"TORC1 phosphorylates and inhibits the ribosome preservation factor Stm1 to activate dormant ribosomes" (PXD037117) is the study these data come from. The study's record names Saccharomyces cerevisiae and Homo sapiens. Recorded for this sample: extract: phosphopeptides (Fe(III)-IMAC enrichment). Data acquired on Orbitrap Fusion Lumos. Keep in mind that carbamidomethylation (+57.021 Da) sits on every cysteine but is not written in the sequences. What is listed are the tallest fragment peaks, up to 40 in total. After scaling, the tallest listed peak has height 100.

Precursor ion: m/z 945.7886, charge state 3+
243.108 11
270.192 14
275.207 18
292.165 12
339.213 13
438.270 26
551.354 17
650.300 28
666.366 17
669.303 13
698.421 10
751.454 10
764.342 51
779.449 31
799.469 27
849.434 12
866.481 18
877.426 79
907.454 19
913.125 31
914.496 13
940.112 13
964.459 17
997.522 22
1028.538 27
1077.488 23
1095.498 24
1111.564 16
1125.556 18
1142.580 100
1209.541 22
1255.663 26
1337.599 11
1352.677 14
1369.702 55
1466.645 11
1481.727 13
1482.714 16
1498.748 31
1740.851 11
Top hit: RLS[Phospho]NVNISMNQENINNDTFLYKK [99%]
Calculated mass: 2834.3422 Da
Mass error: +0.6 ppm
Explained intensity: 97%
Bonds covered: 18 of 22
Neutral mass: 2834.344 Da
Residues the ladder does not order: R1-L2, S3-V5
Matched peaks: 243.11 [internal NQ]; 270.19 [b2]; 275.21 [y2]; 292.17 [internal YK]; 339.21 [b3-H3PO4]; 438.27 [y3]; 551.35 [y4]; 650.30 [b5]; 666.37 [b6-H3PO4]; 669.30 [b11²⁺]; 698.42 [y5]; 764.34 [b6]; 779.45 [b7-H3PO4]; 799.47 [y6]; 849.43 [a7]; 866.48 [b8-H3PO4]; 877.43 [b7]; 913.13 [p-H3PO4³⁺]; 914.50 [y7]; 940.11 [p-NH3³⁺]; 964.46 [b8]; 997.52 [b9-H3PO4]; 1028.54 [y8]; 1077.49 [b9-H2O]; 1095.50 [b9]; 1111.56 [b10-H3PO4]; 1125.56 [y9-NH3]; 1142.58 [y9]; 1209.54 [b10]; 1255.66 [y10]; 1337.60 [b11]; 1352.68 [y11-NH3]; 1369.70 [y11]; 1466.65 [b12]; 1481.73 [y12-NH3]; 1482.71 [b13-H3PO4]; 1498.75 [y12]; 1740.85 [y14]